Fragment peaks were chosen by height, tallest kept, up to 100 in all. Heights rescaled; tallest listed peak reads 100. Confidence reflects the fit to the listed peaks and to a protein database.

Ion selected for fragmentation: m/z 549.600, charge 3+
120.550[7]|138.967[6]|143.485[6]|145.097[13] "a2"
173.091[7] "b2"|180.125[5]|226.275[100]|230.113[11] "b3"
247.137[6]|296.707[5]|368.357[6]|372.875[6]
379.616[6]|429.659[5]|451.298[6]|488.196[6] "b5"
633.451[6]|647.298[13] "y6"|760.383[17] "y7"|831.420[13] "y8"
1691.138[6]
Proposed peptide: TAGEEVTQALENAGEK
Posterior probability: 90%
Elemental formula: C67H111N19O29 | Calculated mass: 1645.7795 Da | Explained intensity: 31% | Bonds covered: 6 of 15 | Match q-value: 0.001

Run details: Species in the dataset: Synechocystis sp. PCC 6803 and Chlamydomonas reinhardtii. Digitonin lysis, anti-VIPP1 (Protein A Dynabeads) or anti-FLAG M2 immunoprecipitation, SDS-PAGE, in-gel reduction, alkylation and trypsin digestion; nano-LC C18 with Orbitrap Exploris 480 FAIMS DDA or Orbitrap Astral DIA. Conditions of this sample: extract: co-immunoprecipitation eluate, in-gel trypsin digest. Digestion of the proteins employed trypsin. Ions fragmented via HCD.